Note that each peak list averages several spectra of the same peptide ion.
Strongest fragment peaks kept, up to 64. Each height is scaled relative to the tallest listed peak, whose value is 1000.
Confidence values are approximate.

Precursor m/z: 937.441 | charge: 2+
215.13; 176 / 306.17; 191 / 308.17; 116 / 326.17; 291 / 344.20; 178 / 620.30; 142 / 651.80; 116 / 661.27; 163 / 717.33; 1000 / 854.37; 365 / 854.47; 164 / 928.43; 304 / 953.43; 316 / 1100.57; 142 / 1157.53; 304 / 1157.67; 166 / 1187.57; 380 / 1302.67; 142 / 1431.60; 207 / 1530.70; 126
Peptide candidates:
1. EITVEDSFVHPANEMR	very high
Modified residues: none
Elemental formula: C80H124N22O28S
Theoretical neutral mass: 1872.8676 Da
Cleavages seen: 10 of 15
From protein: Leucine-rich repeat-containing protein 7 (Lrrc7, P70587)
Position in protein: 623-638
Taxon: Rattus norvegicus
Residues the ladder does not order: E1-T3, A12-E14, M15-R16
Assignments:
mz,ion
215.13,a2
306.17,y2
326.17,b3-H2O
344.20,b3
620.30,y5
651.80,y11²⁺
717.33,y6
854.37,y7
928.43,p-H2O²⁺
953.43,y8
1100.57,y9
1157.53,b10
1187.57,y10
1302.67,y11
1431.60,y12
1530.70,y13

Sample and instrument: The sample derives from Rattus norvegicus. The fragments were produced by CID. Fragment masses are of low resolution, good to about 0.5 m/z.